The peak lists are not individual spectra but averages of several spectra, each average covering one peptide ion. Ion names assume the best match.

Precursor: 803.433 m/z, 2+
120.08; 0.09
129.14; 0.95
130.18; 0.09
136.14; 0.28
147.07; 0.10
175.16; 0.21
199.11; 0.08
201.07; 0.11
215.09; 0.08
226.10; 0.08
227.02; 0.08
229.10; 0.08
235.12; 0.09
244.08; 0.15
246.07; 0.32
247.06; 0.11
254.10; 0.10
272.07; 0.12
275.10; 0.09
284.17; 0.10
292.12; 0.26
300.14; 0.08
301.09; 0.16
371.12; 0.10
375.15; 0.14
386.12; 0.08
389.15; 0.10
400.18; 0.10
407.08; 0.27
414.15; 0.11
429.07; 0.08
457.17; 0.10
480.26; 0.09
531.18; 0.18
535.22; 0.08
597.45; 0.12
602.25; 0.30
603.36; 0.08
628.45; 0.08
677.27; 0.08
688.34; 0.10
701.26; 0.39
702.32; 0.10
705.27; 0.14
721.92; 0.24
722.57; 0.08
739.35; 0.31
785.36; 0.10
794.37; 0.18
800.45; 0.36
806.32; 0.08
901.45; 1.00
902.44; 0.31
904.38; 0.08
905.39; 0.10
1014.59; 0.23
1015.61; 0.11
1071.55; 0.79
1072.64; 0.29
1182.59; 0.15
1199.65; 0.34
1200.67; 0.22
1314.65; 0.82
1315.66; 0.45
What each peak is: {"y1": 175.16, "y2-NH3": 229.10, "y2": 246.07, "b2-NH3": 275.10, "b2": 292.12, "y3": 375.15, "b3-H2O": 389.15, "b3": 407.08, "y4-NH3": 457.17, "y5": 531.18, "b4": 535.22, "y6": 602.25, "y6 13C": 603.36, "a6": 677.27, "b6-NH3": 688.34, "y7": 701.26, "y7 13C": 702.32, "b6": 705.27, "y14²⁺": 721.92, "p-H2O²⁺": 794.37, "y8": 800.45, "b7": 806.32, "y9": 901.45, "y9 13C": 902.44, "b8": 905.39, "y10": 1014.59, "y10 13C": 1015.61, "y11": 1071.55, "y11 13C": 1072.64, "y12-NH3": 1182.59, "y12": 1199.65, "y12 13C": 1200.67, "y13": 1314.65, "y13 13C": 1315.66}
Call: YKDQGITVVAGVEAR (99%)
Elemental formula: C70H116N20O23
Calculated mass: 1604.8522 Da
Cleavages seen: 13 of 14

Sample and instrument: Sample species: Zea mays. Fragmentation method: HCD. Expect fragment mass errors of up to 0.5 m/z.